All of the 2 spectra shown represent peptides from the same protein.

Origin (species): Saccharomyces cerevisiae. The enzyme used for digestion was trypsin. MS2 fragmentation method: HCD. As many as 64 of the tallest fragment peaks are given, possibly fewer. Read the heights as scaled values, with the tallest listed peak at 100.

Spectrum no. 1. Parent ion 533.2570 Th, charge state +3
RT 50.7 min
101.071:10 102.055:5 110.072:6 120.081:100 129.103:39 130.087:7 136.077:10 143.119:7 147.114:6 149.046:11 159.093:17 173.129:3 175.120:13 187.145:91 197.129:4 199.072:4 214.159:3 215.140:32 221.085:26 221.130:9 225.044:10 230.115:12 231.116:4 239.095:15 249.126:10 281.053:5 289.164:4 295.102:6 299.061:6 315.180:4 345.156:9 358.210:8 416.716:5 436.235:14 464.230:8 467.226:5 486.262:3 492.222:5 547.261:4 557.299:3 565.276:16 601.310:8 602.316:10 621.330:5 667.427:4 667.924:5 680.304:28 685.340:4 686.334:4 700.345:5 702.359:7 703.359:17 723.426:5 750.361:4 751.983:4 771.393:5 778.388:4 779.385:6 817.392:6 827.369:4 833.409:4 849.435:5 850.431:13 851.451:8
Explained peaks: 102.06 -> imm. E; 120.08 -> imm. F; 175.12 -> y1; 289.16 -> y2; 436.24 -> y3; 486.26 -> internal DKIE; 547.26 -> y4-H2O; 565.28 -> y4; 680.30 -> y5; 771.39 -> b7; 827.37 -> y6
Best hit: VDKIEDAFDEFNR
Confidence: very high

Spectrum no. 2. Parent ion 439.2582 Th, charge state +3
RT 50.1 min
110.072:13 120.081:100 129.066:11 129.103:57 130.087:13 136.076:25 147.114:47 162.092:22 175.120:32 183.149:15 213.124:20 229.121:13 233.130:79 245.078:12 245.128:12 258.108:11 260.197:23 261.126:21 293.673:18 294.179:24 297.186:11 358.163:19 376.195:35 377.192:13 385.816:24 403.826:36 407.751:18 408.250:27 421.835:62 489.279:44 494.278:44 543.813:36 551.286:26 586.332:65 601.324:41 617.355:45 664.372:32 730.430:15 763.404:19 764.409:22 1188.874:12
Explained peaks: 120.08 -> imm. F; 175.12 -> y1; 245.13 -> b2; 293.67 -> y5(2+); 376.20 -> y3; 489.28 -> y4; 586.33 -> y5; 617.36 -> b5; 730.43 -> b6
Best hit: FPKPFLPLSNR
Confidence: very high

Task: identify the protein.
ABC1 family protein YPL109C, mitochondrial (YPL109C, Q02981).

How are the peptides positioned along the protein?
VDKIEDAFDEFNR (223-235), FPKPFLPLSNR (349-359).

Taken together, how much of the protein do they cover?
24 of the 657 residues, or 4%.